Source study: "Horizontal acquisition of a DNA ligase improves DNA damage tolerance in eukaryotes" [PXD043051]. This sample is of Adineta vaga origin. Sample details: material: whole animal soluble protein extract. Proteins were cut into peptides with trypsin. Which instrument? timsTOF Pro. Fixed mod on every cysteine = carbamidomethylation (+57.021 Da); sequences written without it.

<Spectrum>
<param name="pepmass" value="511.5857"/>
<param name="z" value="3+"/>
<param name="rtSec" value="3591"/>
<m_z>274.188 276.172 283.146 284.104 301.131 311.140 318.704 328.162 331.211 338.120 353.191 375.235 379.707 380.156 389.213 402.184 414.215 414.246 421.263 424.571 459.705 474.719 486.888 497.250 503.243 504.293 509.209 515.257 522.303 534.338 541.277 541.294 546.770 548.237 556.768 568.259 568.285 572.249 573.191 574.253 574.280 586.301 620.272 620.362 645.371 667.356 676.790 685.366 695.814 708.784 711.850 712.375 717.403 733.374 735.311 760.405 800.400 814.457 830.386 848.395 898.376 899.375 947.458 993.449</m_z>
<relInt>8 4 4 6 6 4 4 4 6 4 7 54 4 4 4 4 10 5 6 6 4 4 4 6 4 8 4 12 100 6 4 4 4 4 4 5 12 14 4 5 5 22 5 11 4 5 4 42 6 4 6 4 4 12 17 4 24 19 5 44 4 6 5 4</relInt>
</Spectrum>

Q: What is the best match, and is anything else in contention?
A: IYHTAFDYFTVR (90%)

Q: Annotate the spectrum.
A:
| m/z | ion |
|---|---|
| 522.30 | y4 |
| 375.24 | y3 |
| 848.40 | b7 |
| 685.37 | y5 |
| 800.40 | y6 |
| 586.30 | b5 |
| 733.37 | b6 |
| 515.26 | b4 |
| 568.29 | b5-H2O |
| 414.22 | b3 |
| 504.29 | y4-H2O |
| 274.19 | y2 |
| 497.25 | b4-H2O |
| 301.13 | YH internal |
| 667.36 | y5-H2O |
| 947.46 | y7 |
| 830.39 | b7-H2O |
| 993.45 | b8-H2O |
| 311.14 | YF internal |
| 283.15 | YF-CO internal |

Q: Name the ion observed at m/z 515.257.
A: m/z 515.257, ion b4, the first 4 residues (IYHT), charge 1+.

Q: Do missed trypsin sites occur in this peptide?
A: No.

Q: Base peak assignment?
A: m/z 522.303 corresponds to y4, i.e. the last 4 residues (FTVR), charge 1+.